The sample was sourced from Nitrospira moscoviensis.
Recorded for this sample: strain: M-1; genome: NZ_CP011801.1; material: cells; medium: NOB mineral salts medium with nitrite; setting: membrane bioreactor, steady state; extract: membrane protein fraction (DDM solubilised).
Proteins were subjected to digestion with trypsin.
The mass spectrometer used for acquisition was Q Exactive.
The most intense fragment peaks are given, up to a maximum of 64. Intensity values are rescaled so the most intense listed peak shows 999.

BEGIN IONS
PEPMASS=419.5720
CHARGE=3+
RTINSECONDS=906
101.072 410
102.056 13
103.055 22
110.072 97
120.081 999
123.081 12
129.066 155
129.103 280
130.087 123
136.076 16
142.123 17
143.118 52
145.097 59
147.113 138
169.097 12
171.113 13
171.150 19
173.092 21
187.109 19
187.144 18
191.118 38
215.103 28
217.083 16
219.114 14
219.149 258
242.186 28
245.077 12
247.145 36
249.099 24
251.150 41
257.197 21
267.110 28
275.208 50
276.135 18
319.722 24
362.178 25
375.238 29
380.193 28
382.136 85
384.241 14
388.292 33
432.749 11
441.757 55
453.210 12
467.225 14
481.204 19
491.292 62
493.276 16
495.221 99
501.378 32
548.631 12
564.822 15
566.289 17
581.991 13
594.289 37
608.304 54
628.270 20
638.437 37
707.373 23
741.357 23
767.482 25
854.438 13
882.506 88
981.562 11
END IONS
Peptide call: GAFVDEHLLKK [near certain, 99%]
Mods: none | Elemental formula: C58H93N15O16 | Error: +1.3 ppm | Intensity explained: 87% | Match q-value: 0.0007 | Protein match: Small ribosomal subunit protein uS19 (rpsS, A0A0K2G9L0) | Position in protein: 8-18 | Organism: Nitrospira moscoviensis | Order taken from the database: G1-A2
Labelled peaks: 101.072 = a2 | 102.056 = imm E | 110.072 = imm H | 120.081 = imm F | 129.066 = b2 | 129.103 = y1-18 | 130.087 = y1-17 | 147.113 = y1 | 187.109 = int VD-28 | 191.118 = int AF-28 | 215.103 = int VD | 217.083 = int DE-28 | 219.114 = int AF | 219.149 = int FV-28 | 242.186 = int LK | 245.077 = int DE | 247.145 = int FV | 249.099 = int EH-18 | 251.150 = int HL | 257.197 = y2-18 | 267.110 = int EH | 275.208 = y2 | 276.135 = b3 | 319.722 = y5^2 | 375.238 = y6-18^2 | 380.193 = int EHL | 382.136 = int DEH | 384.241 = y6^2 | 388.292 = y3 | 432.749 = y7-18^2 | 441.757 = y7^2 | 481.204 = int VDEH | 491.292 = y8^2 | 493.276 = int EHLL | 495.221 = int DEHL | 501.378 = y4 | 564.822 = y9^2 | 638.437 = y5 | 767.482 = y6 | 882.506 = y7